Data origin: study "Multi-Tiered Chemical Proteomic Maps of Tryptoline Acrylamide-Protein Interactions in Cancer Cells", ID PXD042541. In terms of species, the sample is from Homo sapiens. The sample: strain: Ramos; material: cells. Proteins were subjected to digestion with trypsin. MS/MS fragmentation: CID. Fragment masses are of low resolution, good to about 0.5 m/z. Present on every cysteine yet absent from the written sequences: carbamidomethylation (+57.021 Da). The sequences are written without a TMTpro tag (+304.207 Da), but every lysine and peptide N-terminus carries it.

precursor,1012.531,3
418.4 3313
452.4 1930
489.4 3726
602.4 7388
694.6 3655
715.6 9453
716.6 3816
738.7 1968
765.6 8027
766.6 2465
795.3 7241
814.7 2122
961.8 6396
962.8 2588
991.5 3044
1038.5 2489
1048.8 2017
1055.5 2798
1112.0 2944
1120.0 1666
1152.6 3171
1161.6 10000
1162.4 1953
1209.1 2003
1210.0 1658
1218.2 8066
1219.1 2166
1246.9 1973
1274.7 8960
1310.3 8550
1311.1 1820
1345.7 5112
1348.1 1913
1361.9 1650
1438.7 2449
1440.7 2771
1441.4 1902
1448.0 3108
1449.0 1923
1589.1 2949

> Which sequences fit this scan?
  FLEAPVSGNQQLSNDGM(ox)LVILAAGDR: 99%

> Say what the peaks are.
y4: 418.4
y5: 489.4
y6: 602.4
y7: 715.6
y8: 814.7
y12: 1246.9
y20++: 1038.5
b1: 452.4
b3: 694.6
b4: 765.6
b6: 961.8
b7: 1048.8
b11++: 738.7
b12: 1589.1
b12++: 795.3
b17++: 1055.5
b18++: 1112.0
b19++: 1161.6
y7 13C: 716.6
b4 13C: 766.6
b6 13C: 962.8